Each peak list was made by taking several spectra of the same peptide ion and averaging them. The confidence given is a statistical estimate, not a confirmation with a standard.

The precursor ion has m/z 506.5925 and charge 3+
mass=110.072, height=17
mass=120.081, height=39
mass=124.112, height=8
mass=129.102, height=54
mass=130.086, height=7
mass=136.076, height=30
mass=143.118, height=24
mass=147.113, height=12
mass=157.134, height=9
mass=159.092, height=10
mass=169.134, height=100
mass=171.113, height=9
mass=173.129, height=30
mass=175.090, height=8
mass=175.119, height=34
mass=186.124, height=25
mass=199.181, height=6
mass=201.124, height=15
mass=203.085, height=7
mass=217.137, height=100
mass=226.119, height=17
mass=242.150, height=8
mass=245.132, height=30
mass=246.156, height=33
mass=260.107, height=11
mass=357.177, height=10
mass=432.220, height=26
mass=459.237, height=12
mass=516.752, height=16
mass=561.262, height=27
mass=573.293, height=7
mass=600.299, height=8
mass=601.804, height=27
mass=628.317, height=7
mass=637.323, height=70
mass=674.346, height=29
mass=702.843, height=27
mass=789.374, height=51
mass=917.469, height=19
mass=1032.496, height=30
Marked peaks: 175.119 [y1 +R]; 246.156 [y2 +A]; 432.220 [y4 +GE]; 561.262 [y5 +E]; 674.346 [y6 +I]; 789.374 [y7 +D]; 917.469 [y8 +K]; 459.237 [y8++]; 1032.496 [y9 +D]; 516.752 [y9++]; 573.293 [y10++ +I]; 601.804 [y11++ +G]; 637.323 [y12++ +A]; 702.843 [y13++ +M]; 245.132 [b2 +IM]; 217.137 [a2]; 143.118 [internal GI-CO]; 171.113 [internal GI]; 175.090 [internal MA-CO]; 203.085 [internal MA]; 242.150 [internal AGI]; 260.107 [internal MAG]; 357.177 [internal AGID]
Assignment: IMAGIDKDIEGEAR [0.99]
Formula: C63H108N18O23S | Calculated monoisotopic mass: 1516.7555 Da | Intensity explained: 61% | Bond coverage: 12 of 13 | Order not fixed by the main ion series: G11-E12

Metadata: The origin of the sample is Escherichia coli. The technique used to fragment the peptides was HCD.